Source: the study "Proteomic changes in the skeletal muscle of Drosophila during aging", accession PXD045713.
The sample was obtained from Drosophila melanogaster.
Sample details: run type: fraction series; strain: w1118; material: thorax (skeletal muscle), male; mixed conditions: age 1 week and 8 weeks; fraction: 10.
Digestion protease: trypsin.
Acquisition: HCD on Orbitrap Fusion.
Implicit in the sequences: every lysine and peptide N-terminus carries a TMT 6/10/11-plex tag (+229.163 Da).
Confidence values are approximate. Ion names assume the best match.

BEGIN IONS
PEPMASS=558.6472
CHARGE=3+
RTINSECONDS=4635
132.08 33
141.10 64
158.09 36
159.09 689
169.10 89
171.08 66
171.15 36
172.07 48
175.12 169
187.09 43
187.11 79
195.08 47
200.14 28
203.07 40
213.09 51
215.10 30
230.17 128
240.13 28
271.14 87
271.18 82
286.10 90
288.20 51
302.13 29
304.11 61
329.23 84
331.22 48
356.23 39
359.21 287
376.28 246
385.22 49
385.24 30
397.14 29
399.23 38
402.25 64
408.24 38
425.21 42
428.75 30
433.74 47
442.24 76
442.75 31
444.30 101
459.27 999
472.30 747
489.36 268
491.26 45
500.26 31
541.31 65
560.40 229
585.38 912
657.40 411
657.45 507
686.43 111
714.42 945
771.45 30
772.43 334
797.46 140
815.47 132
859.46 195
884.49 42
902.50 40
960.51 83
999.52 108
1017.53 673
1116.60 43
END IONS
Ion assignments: y1 at 175.12, y2 at 288.20, y3 at 402.25, y4 at 459.27, y6 at 657.40, y7 at 772.43, y8 at 859.46, y9 at 960.51, b1 at 359.21, b2 at 472.30, b3 at 585.38, b4 at 714.42, b5 at 815.47, b6 at 902.50, b7 at 1017.53, b8 at 1116.60, y1-NH3 at 158.09, y2-NH3 at 271.18, y3-NH3 at 385.22, y4-NH3 at 442.24, y5-NH3 at 541.31, b5-H2O at 797.46, b6-H2O at 884.49, b7-H2O at 999.52, a1 at 331.22, a2 at 444.30, a4 at 686.43, int. GN at 172.07, int. DV-CO at 187.11, int. SD at 203.07, int. DV at 215.10, int. VGN at 271.14, int. TSD-H2O at 286.10, int. SDV at 302.13, int. TSD at 304.11, intact tag at 230.17
First choice: ELLETSDVVGNIR
Est. probability: 99%
PTMs: only the fixed ones
Molecular formula: C69[13C]4H125N18[15N]O25
Precursor mass error: -0.1 ppm
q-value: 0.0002
Protein: Microtubule-associated protein futsch (futsch, Q9W596)
Protein positions: 320-332
Order taken from the database: none